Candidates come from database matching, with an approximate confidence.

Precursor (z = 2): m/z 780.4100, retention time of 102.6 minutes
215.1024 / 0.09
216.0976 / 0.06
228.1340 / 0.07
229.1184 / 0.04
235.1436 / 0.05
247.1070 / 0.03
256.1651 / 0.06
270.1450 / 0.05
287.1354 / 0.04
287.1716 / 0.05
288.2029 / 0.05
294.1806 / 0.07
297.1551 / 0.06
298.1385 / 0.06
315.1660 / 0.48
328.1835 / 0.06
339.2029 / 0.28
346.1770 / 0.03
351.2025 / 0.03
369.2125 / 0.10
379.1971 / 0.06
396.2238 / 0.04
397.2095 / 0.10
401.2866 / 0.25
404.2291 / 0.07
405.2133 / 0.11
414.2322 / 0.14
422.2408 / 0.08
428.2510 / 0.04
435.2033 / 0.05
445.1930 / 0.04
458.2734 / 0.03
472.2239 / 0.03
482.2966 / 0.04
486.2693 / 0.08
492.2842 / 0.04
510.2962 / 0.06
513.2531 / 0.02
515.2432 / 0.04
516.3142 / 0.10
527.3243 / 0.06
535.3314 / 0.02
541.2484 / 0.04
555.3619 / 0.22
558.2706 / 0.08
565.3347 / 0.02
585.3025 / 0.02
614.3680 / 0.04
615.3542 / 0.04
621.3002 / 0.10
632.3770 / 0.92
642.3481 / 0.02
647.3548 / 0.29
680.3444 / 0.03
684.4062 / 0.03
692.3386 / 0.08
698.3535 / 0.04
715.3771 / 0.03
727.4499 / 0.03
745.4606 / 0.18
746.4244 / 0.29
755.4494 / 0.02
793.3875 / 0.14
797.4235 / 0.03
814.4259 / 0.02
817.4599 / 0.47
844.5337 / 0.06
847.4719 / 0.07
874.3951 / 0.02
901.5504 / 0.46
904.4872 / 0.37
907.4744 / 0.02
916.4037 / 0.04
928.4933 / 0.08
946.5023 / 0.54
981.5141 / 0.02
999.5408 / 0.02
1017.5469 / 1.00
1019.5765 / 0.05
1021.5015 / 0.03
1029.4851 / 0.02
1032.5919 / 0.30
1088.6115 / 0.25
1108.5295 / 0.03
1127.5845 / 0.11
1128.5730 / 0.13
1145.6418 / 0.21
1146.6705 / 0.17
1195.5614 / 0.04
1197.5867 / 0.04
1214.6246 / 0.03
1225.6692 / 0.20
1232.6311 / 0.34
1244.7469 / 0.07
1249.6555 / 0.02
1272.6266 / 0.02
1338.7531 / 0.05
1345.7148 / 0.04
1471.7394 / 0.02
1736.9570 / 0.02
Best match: VDLSQAEAVMDLIR [99%]
PTMs: none; Elemental formula: C66H114N18O23S; Backbone bonds with an ion: 10 of 13; From protein: tRNA modification GTPase MnmE (trmE, A0A0B6A840); Position in protein: 128-141; Taxon: Priestia megaterium
Explained peaks:
215.1024 → b2
287.1354 → internal SQA
288.2029 → y2
328.1835 → b3
397.2095 → b4-H2O
401.2866 → y3
516.3142 → y4
647.3548 → y5
746.4244 → y6
817.4599 → y7
928.4933 → y8-H2O
946.5023 → y8
1017.5469 → y9
1127.5845 → y10-H2O
1128.5730 → y10-NH3
1214.6246 → y11-H2O
1232.6311 → y11
1345.7148 → y12
Likely interfering peptide: SNLVLMGVLPLQFK (2+), giving y2 294.1806, b3 315.1660, b4 414.2322, y3 422.2408, y5 632.3770, b7 715.3771, y6 745.4606, y7 844.5337, y8 901.5504, y9 1032.5919, y11 1244.7469

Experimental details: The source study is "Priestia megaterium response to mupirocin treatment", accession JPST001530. Sample source (organism): Priestia megaterium NBRC 15308 = ATCC 14581. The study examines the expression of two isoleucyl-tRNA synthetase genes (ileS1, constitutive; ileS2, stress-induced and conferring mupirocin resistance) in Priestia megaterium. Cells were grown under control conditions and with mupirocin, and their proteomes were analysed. Digestion enzyme: trypsin. Mass spectrometer: Q Exactive.